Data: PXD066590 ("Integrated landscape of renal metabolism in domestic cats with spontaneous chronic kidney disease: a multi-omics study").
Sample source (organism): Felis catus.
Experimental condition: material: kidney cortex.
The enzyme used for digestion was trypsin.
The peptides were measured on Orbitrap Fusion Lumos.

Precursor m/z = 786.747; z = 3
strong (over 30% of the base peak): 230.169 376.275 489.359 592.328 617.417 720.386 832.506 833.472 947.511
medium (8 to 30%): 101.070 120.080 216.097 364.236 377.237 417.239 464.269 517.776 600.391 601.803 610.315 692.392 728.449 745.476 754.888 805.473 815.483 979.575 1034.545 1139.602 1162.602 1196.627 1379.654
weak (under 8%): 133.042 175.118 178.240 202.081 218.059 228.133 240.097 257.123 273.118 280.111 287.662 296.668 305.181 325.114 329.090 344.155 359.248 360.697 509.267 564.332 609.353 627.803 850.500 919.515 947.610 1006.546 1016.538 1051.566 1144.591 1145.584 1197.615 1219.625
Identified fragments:
y1 +K[TMT6plex] 376.275
y2 +I 489.359
y3 +Q 617.417
y4 +Q 745.476
y5 +S 832.506
y6 +F 979.575
y7 +C[Carbamidomethyl] 1139.602
y8 +G 1196.627
b1 +[TMT6plex]-F 377.237
b2 +S 464.269
b3 +Q 592.328
b4 +Q 720.386
b5 +L 833.472
b6 +N 947.511
b7 +S 1034.545
b8 +Q 1162.602
b9 +G 1219.625
b10 +C[Carbamidomethyl] 1379.654
y1-17 359.248
y3-17 600.391
y4-17 728.449
y5-17 815.483
b7-18 1016.538
b8-18 1144.591
b8-17 1145.584
a3 564.332
a4 692.392
a5 805.473
a6 919.515
a7 1006.546
int. NS 202.081
int. SQ 216.097
int. GC[Carbamidomethyl] 218.059
int. LN 228.133
int. QQ 257.123
int. SQG 273.118
int. SQQ 344.155
Q immonium 101.070
F immonium 120.080
C(cam) immonium 133.042
tag ion 230.169
Proposed sequence: [TMT6plex]-FSQQLNSQGC[Carbamidomethyl]FSQQIK[TMT6plex] (99%)
Modified residues: a TMT 6/10/11-plex tag on the N-terminus, carbamidomethylation on C10 and a TMT 6/10/11-plex tag on K16 | Molecular formula: C97[13C]8H166N26[15N]2O31S | Protein's organism: Felis catus | Order not fixed by the main ion series: none